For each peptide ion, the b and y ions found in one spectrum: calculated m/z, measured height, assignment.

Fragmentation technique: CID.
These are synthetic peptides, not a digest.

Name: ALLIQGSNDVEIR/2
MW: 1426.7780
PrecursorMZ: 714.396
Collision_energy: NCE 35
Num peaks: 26
288.203 9 y2+
298.213 28 b3+
373.196 1 y6++
411.297 24 b4+
417.246 22 y3+
445.222 4 y8++
509.252 10 y9++
516.314 7 y4+
539.355 22 b5+
565.794 27 y10++
596.377 6 b6+
622.336 32 y11++
631.341 8 y5+
678.878 7 y12++
683.409 10 b7+
745.384 11 y6+
797.452 3 b8+
832.416 16 y7+
889.437 100 y8+
912.479 5 b9+
1011.547 15 b10+
1017.496 70 y9+
1130.580 16 y10+
1140.589 11 b11+
1243.664 2 y11+
1253.674 12 b12+

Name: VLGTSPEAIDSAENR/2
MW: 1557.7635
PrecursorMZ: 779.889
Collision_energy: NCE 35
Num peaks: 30
270.181 2 b3+
289.162 4 y2+
371.229 4 b4+
418.204 4 y3+
438.215 1 y8++
458.261 7 b5+
489.242 6 y4+
551.262 17 y10++
555.314 1 b6+
576.274 18 y5+
594.778 5 y11++
645.302 2 y12++
673.813 26 y13++
684.356 3 b7+
691.301 38 y6+
730.355 8 y14++
755.393 4 b8+
804.385 17 y7+
868.477 11 b9+
875.422 13 y8+
983.504 8 b10+
1004.464 4 y9+
1070.536 2 b11+
1101.517 100 y10+
1141.573 2 b12+
1188.549 30 y11+
1270.616 2 b13+
1289.597 2 y12+
1346.618 10 y13+
1384.659 1 b14+

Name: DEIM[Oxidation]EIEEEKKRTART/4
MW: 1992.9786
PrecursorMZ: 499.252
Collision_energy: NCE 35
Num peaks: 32
202.122 1 y5+++
244.821 100 y6+++
245.077 100 b2+
276.167 1 y2+
287.519 3 y7+++
302.680 2 y5++
330.533 9 y8+++
347.204 2 y3+
358.161 18 b3+
366.727 4 y6++
373.547 8 y9+++
416.562 24 y10+++
430.775 8 y7++
454.256 18 y11+++
464.218 10 b11+++
505.196 2 b4+
516.252 1 b12+++
549.935 15 b13+++
559.817 17 y9++
573.614 2 b14+++
604.353 4 y5+
624.339 39 y10++
625.647 11 b15+++
634.239 7 b5+
680.881 16 y11++
732.448 1 y6+
745.402 27 y12++
747.323 3 b6+
818.920 3 y13++
876.366 1 b7+
1005.408 1 b8+
1134.451 1 b9+

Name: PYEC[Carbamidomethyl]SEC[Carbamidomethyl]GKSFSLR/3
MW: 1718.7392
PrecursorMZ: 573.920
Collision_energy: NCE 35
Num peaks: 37
175.119 1 y1+
188.121 1 y3++
261.123 9 b2+
288.203 1 y2+
305.171 1 y5++
369.219 1 y6++
375.235 3 y3+
390.166 5 b3+
397.730 1 y7++
477.745 1 y8++
522.303 5 y4+
542.266 2 y9++
550.197 3 b4+
556.213 1 b9++
585.782 4 y10++
599.729 1 b10++
609.336 16 y5+
637.229 1 b5+
665.798 32 y11++
673.263 1 b11++
716.779 1 b12++
730.319 100 y12++
737.430 1 y6+
766.271 3 b6+
773.321 1 b13++
794.452 5 y7+
811.851 64 y13++
926.302 1 b7+
954.483 3 y8+
983.323 1 b8+
1083.525 1 y9+
1111.418 1 b9+
1170.557 1 y10+
1198.450 1 b10+
1330.588 1 y11+
1345.519 1 b11+
1432.551 1 b12+

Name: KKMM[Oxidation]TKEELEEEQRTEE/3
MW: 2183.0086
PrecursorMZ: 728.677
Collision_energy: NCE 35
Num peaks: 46
257.197 3 b2+
268.140 1 b4++
277.103 2 y2+
318.664 1 b5++
331.659 1 y5++
378.151 7 y3+
382.712 4 b6++
388.238 5 b3+
396.180 3 y6++
460.701 2 y7++
511.754 13 b8++
525.223 2 y8++
534.252 21 y4+
535.273 10 b4+
568.296 41 b9++
632.817 57 b10++
636.321 6 b5+
646.286 17 y10++
662.310 70 y5+
697.339 50 b11++
710.807 60 y11++
761.860 20 b12++
764.416 6 b6+
774.855 9 y12++
791.353 41 y6+
825.889 18 b13++
893.458 4 b7+
898.896 12 y14++
903.940 21 b14++
920.396 62 y7+
954.464 29 b15++
964.417 100 y15++
1018.985 45 b16++
1022.501 9 b8+
1028.464 67 y16++
1049.438 42 y8+
1135.585 3 b9+
1162.522 17 y9+
1264.628 3 b10+
1291.565 5 y10+
1393.670 1 b11+
1420.607 2 y11+
1522.713 1 b12+
1649.750 1 y13+
1650.771 1 b13+
1796.786 1 y14+

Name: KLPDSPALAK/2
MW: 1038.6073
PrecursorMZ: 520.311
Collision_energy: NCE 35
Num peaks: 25
147.113 1 y1+
218.150 2 y2+
242.186 15 b2+
250.166 1 y5++
271.153 1 b5++
331.234 1 y3+
339.239 1 b3+
351.195 1 y7++
355.198 1 b7++
399.721 21 y8++
402.271 1 y4+
411.740 1 b8++
447.258 1 b9++
454.266 7 b4+
456.263 20 y9++
499.324 5 y5+
541.298 1 b5+
586.356 12 y6+
638.351 1 b6+
701.383 3 y7+
709.388 2 b7+
798.436 100 y8+
822.472 4 b8+
893.509 7 b9+
911.520 17 y9+

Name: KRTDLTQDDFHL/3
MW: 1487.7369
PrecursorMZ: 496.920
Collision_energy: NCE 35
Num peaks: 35
132.102 1 y1+
143.105 1 b2++
251.143 12 b4++
266.132 1 y4++
269.161 17 y2+
285.203 24 b2+
307.685 9 b5++
323.645 2 y5++
358.208 23 b6++
386.251 2 b3+
387.674 19 y6++
416.229 73 y3+
422.238 36 b7++
438.198 23 y7++
479.751 60 b8++
501.278 11 b4+
531.256 25 y4+
537.265 100 b9++
552.254 1 y9++
602.778 14 y10++
610.799 38 b10++
614.362 26 b5+
646.283 86 y5+
679.328 93 b11++
680.828 18 y11++
715.410 15 b6+
774.342 48 y6+
843.468 1 b7+
875.389 10 y7+
958.495 1 b8+
988.473 4 y8+
1073.522 1 b9+
1103.500 1 y9+
1204.548 1 y10+
1220.591 1 b10+

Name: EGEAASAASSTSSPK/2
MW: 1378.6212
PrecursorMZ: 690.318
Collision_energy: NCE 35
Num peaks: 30
244.166 9 y2+
316.114 4 b3+
331.198 11 y3+
347.174 1 y7++
387.151 3 b4+
418.211 8 y9++
418.230 8 y4+
458.188 11 b5+
461.727 1 y10++
497.246 1 y11++
519.277 14 y5+
532.765 3 y12++
545.220 6 b6+
597.286 3 y13++
606.309 27 y6+
616.257 12 b7+
625.797 2 y14++
693.341 1 y7+
764.378 61 y8+
774.326 7 b9+
835.416 47 y9+
861.358 2 b10+
922.448 100 y10+
962.406 4 b11+
993.485 27 y11+
1049.438 6 b12+
1064.522 17 y12+
1136.470 6 b13+
1193.564 1 y13+
1233.523 1 b14+

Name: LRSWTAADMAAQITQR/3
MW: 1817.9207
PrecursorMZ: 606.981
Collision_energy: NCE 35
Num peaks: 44
175.119 4 y1+
179.116 1 b3++
202.616 1 y3++
259.158 1 y4++
270.192 2 b2+
272.156 2 b4++
303.178 37 y2+
323.188 7 y5++
357.224 2 b3+
358.198 1 b6++
358.706 12 y6++
394.225 7 y7++
404.225 100 y3+
451.230 13 b8++
459.745 7 y8++
517.258 95 y9++
517.309 95 y4+
543.304 31 b4+
552.269 48 b10++
552.777 40 y10++
587.787 34 b11++
588.296 18 y11++
638.819 4 y12++
644.352 7 b5+
645.368 52 y5+
651.817 40 b12++
708.359 73 b13++
715.389 7 b6+
716.405 64 y6+
758.882 39 b14++
775.375 2 y14++
786.426 9 b7+
787.442 32 y7+
822.912 72 b15++
901.453 17 b8+
918.483 4 y8+
1032.493 7 b9+
1033.510 7 y9+
1103.530 8 b10+
1104.547 5 y10+
1174.567 5 b11+
1175.584 4 y11+
1302.626 1 b12+
1415.710 1 b13+

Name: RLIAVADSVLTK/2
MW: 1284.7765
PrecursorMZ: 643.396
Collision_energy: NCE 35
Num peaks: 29
248.160 27 y2+
270.192 1 b2+
312.713 1 b6++
361.245 22 y3+
367.208 1 y7++
370.227 1 b7++
383.277 5 b3+
413.743 6 b8++
452.261 1 y9++
454.314 20 b4+
460.313 4 y4+
463.277 4 b9++
519.819 2 b10++
547.345 71 y5+
553.382 21 b5+
565.345 1 y11++
570.343 23 b11++
624.419 10 b6+
662.372 3 y6+
733.409 8 y7+
739.446 100 b7+
826.478 23 b8+
832.477 4 y8+
903.515 4 y9+
925.547 86 b9+
1016.599 2 y10+
1038.631 87 b10+
1129.683 5 y11+
1139.678 28 b11+

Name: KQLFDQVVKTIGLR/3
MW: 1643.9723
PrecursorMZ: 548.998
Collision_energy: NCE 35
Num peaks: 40
173.116 1 y3++
175.119 2 y1+
257.161 1 b2+
259.160 1 b4++
280.182 1 y5++
288.203 1 y2+
316.674 1 b5++
344.229 4 y6++
345.224 7 y3+
370.245 2 b3+
380.703 1 b6++
393.763 4 y7++
430.237 1 b7++
443.298 2 y8++
458.309 9 y4+
479.771 1 b8++
507.327 17 y9++
517.313 2 b4+
543.819 1 b9++
559.356 26 y5+
564.840 6 y10++
594.343 3 b10++
632.340 11 b5+
638.375 11 y11++
650.885 1 b11++
679.396 1 b12++
687.451 17 y6+
694.917 33 y12++
735.938 1 b13++
758.946 100 y13++
760.399 22 b6+
786.520 11 y7+
859.467 7 b7+
885.588 2 y8+
958.536 7 b8+
1013.647 1 y9+
1086.631 1 b9+
1128.674 1 y10+
1187.678 1 b10+
1275.742 1 y11+

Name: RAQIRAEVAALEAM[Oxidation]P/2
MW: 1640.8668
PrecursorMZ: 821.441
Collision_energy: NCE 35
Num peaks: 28
263.106 1 y2+
356.204 1 b3+
413.238 6 b7++
462.772 3 b8++
463.186 1 y4+
469.288 5 b4+
498.291 5 b9++
533.809 12 b10++
576.270 4 y5+
587.300 1 y11++
590.352 9 b11++
625.389 6 b5+
647.307 1 y6+
654.873 85 b12++
690.391 32 b13++
696.426 9 b6+
763.909 100 b14++
825.469 2 b7+
924.537 3 b8+
995.574 4 b9+
1017.492 2 y10+
1066.612 3 b10+
1286.677 1 y12+
1308.738 2 b12+
1379.775 1 b13+
1414.736 1 y13+
1485.773 2 y14+
1526.811 1 b14+